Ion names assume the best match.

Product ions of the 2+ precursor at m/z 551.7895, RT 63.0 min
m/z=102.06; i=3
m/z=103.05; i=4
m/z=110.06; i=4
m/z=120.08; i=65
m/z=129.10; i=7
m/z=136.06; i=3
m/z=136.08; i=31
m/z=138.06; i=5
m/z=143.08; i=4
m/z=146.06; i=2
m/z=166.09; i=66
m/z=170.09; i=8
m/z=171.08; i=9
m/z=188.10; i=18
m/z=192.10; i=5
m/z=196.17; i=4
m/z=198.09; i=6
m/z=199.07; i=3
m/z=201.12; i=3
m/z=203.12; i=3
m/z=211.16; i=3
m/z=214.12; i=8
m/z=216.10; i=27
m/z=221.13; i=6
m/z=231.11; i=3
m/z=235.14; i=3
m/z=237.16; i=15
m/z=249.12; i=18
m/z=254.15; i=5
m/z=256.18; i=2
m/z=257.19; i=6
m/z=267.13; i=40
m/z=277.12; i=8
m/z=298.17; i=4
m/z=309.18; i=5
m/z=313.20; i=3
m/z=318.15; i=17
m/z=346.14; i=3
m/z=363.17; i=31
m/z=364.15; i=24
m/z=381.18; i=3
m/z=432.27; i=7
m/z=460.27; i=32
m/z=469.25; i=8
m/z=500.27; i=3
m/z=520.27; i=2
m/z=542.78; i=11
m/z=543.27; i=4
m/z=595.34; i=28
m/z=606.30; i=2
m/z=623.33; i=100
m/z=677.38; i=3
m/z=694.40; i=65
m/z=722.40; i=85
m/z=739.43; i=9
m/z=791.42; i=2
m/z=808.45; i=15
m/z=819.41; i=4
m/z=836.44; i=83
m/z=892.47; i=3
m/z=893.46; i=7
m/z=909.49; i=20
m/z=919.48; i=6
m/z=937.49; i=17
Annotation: 623.33 b5, 722.40 b6, 836.44 b7, 166.09 y1, 120.08 imm F, 694.40 a6, 267.13 y2, 460.27 b4, 136.08 imm Y, 363.17 y3-H2O, 595.34 a5, 216.10 int(NT), 364.15 y3-NH3, 909.49 a8, 249.12 y2-H2O, 188.10 int(NT-CO), 937.49 b8, 808.45 a7, 542.78 prec-H2O++, 469.25 b8++, 214.12 int(VN), 432.27 a4, 198.09 int(NT-H2O), 919.48 b8-H2O, 819.41 b7-NH3, 543.27 prec-NH3++, 313.20 b3, 381.18 y3, 606.30 b5-NH3, 256.18 b2
Top hit: RVGFYVNTF
Estimated confidence: confident
Formula: C53H75N13O13 | Theoretical neutral mass: 1101.5607 Da | Share of listed intensity explained: 83% | Backbone bonds with an ion: 7 of 8 | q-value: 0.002 | Neutral mass: 1101.564 Da | Order not shown by the fragments: R1-V2

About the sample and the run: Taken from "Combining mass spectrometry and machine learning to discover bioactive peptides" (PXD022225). The sample comes from Mus musculus. Sample details: material: brain; strain: C57BL/KS; genotype: Lepr db/+; health: lean control; time: age 15 weeks. No protease digestion was performed before the peptides were measured. The fragments were produced by HCD.